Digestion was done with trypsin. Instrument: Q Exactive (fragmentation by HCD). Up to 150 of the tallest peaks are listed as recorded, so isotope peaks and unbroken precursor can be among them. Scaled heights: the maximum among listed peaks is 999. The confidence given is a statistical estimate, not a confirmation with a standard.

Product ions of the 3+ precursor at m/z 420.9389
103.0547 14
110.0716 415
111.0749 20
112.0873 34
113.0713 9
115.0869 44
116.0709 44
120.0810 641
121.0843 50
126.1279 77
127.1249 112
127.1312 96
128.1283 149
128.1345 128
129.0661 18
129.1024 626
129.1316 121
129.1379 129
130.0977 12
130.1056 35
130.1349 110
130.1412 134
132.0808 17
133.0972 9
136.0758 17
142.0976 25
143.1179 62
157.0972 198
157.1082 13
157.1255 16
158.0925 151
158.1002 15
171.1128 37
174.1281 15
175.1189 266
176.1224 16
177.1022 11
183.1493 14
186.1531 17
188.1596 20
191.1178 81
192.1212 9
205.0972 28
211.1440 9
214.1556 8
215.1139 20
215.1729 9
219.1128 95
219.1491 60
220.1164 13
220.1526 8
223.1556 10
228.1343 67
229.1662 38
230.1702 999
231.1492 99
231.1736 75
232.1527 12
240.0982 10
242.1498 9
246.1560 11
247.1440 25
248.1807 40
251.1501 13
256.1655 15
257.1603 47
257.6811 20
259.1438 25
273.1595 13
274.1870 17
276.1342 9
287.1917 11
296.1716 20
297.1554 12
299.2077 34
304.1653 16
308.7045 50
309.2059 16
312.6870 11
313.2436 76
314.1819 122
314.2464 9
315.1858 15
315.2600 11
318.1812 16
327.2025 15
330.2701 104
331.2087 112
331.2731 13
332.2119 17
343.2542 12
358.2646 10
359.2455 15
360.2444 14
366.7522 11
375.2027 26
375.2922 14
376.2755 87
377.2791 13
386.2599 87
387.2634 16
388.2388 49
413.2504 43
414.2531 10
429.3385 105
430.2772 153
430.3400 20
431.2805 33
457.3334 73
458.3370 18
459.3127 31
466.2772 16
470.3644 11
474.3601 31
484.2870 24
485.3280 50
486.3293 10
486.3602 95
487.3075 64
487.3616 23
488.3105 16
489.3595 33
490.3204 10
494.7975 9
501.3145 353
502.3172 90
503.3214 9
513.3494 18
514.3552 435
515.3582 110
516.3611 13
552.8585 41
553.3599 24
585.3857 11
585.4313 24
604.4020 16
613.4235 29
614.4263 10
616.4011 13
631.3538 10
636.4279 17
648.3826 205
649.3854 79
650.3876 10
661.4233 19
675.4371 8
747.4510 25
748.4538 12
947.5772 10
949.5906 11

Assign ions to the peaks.
immonium R-NH3 112.0873
immonium F 120.0810
immonium F isotope 121.0843
reporter 126.1279
reporter 127.1249
reporter 127.1312
reporter 128.1283
reporter 128.1345
reporter 129.1316
reporter 129.1379
reporter 130.1349
reporter 130.1412
internal AV-CO 143.1179
b2+ 157.0972
y1-H2O+ 157.1082
y1-NH3+ 158.0925
internal AV 171.1128
y1+ 175.1189
y1+ isotope 176.1224
internal FA-CO 191.1178
internal FA-CO isotope 192.1212
internal FA 219.1128
internal VF-CO 219.1491
internal FA isotope 220.1164
internal VF-CO isotope 220.1526
internal AVG 228.1343
tag ion 230.1702
tag ion isotope 231.1736
internal VF 247.1440
internal VGV 256.1655
y2-NH3+ 257.1603
b3++ 257.6811
y2+ 274.1870
y3-NH3+ 314.1819
y3-NH3+ isotope 315.1858
internal VFA 318.1812
internal AVGV 327.2025
y3+ 331.2087
y3+ isotope 332.2119
internal FAVG 375.2027
y4-NH3+ 413.2504
y4-NH3+ isotope 414.2531
internal VK[TMT6plex]-CO 429.3385
y4+ 430.2772
internal VK[TMT6plex]-CO isotope 430.3400
y4+ isotope 431.2805
internal VK[TMT6plex] 457.3334
internal VK[TMT6plex] isotope 458.3370
y5-NH3+ 484.2870
a3+ 486.3602
a3+ isotope 487.3616
y5+ 501.3145
y5+ isotope 502.3172
y5+ 2nd isotope 503.3214
b3+ 514.3552
b3+ isotope 515.3582
b3+ 2nd isotope 516.3611
y8++ 552.8585
y8++ isotope 553.3599
a4+ 585.4313
internal K[TMT6plex]VF 604.4020
b4+ 613.4235
b4+ isotope 614.4263
y6-NH3+ 631.3538
y6+ 648.3826
y6+ isotope 649.3854
y6+ 2nd isotope 650.3876
internal K[TMT6plex]VFA 675.4371
y7+ 747.4510
y7+ isotope 748.4538

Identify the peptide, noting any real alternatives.
GVK[TMT6plex]VFAVGVR - 99%

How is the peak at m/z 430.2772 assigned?
The ion y4+ accounts for m/z 430.2772: the last 4 residues (VGVR), charge 1+.

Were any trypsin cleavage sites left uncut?
Missed cleavage count: 1; located after K3.

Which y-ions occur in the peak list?
y1, y2, y3, y4, y5, y6, y7 and y8.